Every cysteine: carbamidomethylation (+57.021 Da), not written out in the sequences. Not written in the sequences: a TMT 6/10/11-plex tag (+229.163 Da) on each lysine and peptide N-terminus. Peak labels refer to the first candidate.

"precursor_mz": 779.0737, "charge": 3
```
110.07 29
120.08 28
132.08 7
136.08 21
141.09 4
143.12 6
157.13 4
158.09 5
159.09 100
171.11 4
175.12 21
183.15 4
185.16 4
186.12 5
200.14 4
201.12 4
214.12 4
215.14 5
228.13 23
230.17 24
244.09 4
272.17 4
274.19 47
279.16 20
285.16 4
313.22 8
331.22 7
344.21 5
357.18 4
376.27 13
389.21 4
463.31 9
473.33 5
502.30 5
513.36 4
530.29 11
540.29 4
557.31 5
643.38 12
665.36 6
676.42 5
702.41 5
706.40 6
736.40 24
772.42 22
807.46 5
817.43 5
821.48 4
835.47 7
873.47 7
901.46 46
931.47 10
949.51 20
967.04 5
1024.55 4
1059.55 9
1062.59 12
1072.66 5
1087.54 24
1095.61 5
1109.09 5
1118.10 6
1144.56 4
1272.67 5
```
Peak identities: {"immonium Y": 136.08, "int. VA-CO": 143.12, "y1-NH3": 158.09, "immonium W": 159.09, "int. VA": 171.11, "y1": 175.12, "int. NV-CO": 186.12, "int. LN-CO": 200.14, "int. NV": 214.12, "int. LN": 228.13, "cleaved tag": 230.17, "y2": 274.19, "int. NVA": 285.16, "b1": 344.21, "y3": 389.21, "y4": 502.30, "b2": 530.29, "b3": 643.38, "y5": 665.36, "y6": 736.40, "b4": 772.42, "y7": 835.47, "a5": 873.47, "b5": 901.46, "y8": 949.51, "a6": 1059.55, "y9": 1062.59, "b6": 1087.54}
Interpretation: NWLEEWWLNVAYLDVR
Est. probability: 99%
Mods: only the fixed ones | Formula: C109[13C]4H160N25[15N]O28 | Mass error: -0.3 ppm | Backbone bonds with an ion: 15 of 15 | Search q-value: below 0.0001 | Source protein: Peroxisomal carnitine O-octanoyltransferase (Crot, Q9DC50) | Protein positions: 79-94 | Protein's organism: Mus musculus | Neutral mass: 2334.199 Da | Residues the ladder does not order: none

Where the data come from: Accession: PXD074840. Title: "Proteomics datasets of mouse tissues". The analysed material came from Mus musculus. Recorded for this sample: strain: C57BL/6N; sex: male and female mixed in TMT set. The peptides result from digestion with trypsin. Instrument = Orbitrap Exploris 240; fragmentation = HCD.